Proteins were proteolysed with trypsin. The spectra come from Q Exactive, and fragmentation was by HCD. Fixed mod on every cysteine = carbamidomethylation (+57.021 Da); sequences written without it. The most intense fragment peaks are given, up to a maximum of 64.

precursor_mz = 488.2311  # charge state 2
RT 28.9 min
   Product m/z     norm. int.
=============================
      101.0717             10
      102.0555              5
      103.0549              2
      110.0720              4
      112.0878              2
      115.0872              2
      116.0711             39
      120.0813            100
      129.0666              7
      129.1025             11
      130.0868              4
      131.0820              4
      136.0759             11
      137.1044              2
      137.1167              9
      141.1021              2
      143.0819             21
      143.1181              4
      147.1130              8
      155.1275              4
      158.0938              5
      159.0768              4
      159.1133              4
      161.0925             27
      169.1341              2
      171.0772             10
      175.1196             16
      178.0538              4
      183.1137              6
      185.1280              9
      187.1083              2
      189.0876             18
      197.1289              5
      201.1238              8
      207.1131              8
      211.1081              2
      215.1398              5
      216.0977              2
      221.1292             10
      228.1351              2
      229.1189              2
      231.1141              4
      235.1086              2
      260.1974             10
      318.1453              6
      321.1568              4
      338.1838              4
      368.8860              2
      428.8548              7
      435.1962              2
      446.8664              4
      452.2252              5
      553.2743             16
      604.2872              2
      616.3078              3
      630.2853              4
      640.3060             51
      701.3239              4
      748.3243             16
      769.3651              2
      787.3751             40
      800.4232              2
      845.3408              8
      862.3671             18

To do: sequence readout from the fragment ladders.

Neutral precursor mass: 974.448 Da, from m/z 488.2311 at charge 2+.

Starting from water plus a proton (19.018), the y series reads from the C-terminus:
y1 175.1196: +156.1018 = R
y2 338.1838: +163.0642 = Y
y3 452.2252: +114.0414 = N
y4 553.2743: +101.0491 = T
y5 640.3060: +87.0317 = S
y6 787.3751: +147.0691 = F
From the final y ion to the full peptide (MH+): 188.08 = a gap consistent with G + M, or S + T

Putting the steps together: [188.08 Da]FSTNYR. This is not a full sequence.

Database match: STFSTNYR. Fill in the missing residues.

ST accounts for the 188.08 gap (calc. 188.080).
Calculated mass 974.446 Da; observed 974.448 Da.

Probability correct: 0.99
Interpreted peaks:
112.0878  imm R-NH3
120.0813  imm F
136.0759  imm Y
158.0938  y1-NH3
161.0925  a2
171.0772  b2-H2O
175.1196  y1
189.0876  b2
207.1131  internal-FS-CO
216.0977  internal-TN
235.1086  internal-FS
318.1453  b3-H2O
321.1568  y2-NH3
338.1838  y2
435.1962  y3-NH3
452.2252  y3
553.2743  y4
640.3060  y5
769.3651  y6-H2O
787.3751  y6